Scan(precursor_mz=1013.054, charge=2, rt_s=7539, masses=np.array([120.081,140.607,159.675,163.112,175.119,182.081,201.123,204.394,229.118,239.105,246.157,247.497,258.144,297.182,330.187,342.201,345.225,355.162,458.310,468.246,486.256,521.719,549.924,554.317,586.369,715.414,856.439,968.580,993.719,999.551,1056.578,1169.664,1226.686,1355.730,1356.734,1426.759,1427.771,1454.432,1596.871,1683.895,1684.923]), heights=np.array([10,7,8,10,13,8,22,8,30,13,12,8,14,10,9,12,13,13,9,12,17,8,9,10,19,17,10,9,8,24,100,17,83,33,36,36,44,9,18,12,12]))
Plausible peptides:
  DLLSGLAEGLGGNIEQLVAR	confident
Molecular formula: C87H149N25O30; Calculated mass: 2024.0902 Da; Share of listed intensity explained: 78%; Bond coverage: 16 of 19; Taxon: Homo sapiens; Observed mass: 2024.093 Da; Termini: one end was not made by the enzyme; Stretches of unproven order: D1-L2, G12-I14
Ion assignments:
y1: 175.119
y2: 246.157
y3: 345.225
y4: 458.310
y5: 586.369
y6: 715.414
y9: 999.551
y10: 1056.578
y11: 1169.664
y12: 1226.686
y13: 1355.730
y14: 1426.759
y16: 1596.871
y17: 1683.895
b2: 229.118
b3: 342.201
b5: 486.256
b9: 856.439
b5-H2O: 468.246
a2: 201.123
internal-LSG: 258.144
y13 M+1: 1356.734
y14 M+1: 1427.771

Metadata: Taxon: Homo sapiens. Sample conditions: strain: SMS-CTR; material: rhabdomyosarcoma cell line; genotype: HRAS Q61K mutant; extract: multiplexed kinase inhibitor bead enrichment. The proteins had been digested by trypsin. Acquisition details: instrument Q Exactive HF, fragmentation HCD.